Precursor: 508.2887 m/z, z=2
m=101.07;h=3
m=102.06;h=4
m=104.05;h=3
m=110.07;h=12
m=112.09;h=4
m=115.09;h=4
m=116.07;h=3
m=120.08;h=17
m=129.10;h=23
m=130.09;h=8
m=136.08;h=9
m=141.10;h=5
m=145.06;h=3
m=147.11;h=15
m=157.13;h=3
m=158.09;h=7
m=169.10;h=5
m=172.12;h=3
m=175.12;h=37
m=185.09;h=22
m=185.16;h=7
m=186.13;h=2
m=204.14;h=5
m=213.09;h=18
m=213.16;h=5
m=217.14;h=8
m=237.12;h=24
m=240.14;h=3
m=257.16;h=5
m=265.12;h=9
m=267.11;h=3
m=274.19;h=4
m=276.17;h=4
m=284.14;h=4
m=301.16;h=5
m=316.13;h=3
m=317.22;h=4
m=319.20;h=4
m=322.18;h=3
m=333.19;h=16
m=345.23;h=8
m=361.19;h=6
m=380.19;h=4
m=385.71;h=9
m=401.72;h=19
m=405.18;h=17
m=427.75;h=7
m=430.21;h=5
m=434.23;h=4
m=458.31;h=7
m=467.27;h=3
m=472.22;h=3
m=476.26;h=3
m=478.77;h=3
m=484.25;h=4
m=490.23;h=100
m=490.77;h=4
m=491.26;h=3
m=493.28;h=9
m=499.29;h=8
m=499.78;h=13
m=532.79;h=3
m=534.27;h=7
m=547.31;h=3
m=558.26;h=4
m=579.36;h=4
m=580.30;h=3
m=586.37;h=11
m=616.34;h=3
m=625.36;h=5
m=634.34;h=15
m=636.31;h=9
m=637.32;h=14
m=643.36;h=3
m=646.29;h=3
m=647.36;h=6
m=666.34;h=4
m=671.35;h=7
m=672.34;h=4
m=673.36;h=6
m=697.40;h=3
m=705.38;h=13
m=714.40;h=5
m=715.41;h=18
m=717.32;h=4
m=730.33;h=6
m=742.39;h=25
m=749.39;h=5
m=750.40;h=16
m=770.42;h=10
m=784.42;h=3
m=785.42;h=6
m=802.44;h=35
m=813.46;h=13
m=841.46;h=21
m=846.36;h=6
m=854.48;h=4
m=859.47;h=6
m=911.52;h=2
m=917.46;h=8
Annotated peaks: 101.07 (immonium Q); 102.06 (immonium E); 112.09 (immonium R-NH3); 145.06 (b2); 158.09 (y1-NH3); 175.12 (y1); 257.16 (y2-NH3); 274.19 (y2); 284.14 (b3-NH3); 301.16 (b3); 345.23 (y3); 427.75 (y7-NH3++); 430.21 (b4); 458.31 (y4); 499.29 (precursor-H2O++); 499.78 (precursor-NH3++); 558.26 (b5); 586.37 (y5); 643.36 (a6); 671.35 (b6); 697.40 (y6-H2O); 714.40 (a7); 715.41 (y6); 742.39 (b7); 813.46 (a8); 841.46 (b8); 854.48 (y7-NH3); 911.52 (y8-NH3)
Best candidate: SGREQLAVR, 0.99
Mods: none
Chemical formula: C41H74N16O14
Precursor mass error: +5.7 ppm
Neutral mass: 1014.563 Da
Order taken from the database: S1-G2

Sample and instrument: Species listed for the study: Nitratidesulfovibrio vulgaris str. Hildenborough and Methanococcus maripaludis S2. Proteins were digested with trypsin. The instrument was Orbitrap Exploris 480, and the fragmentation method was HCD.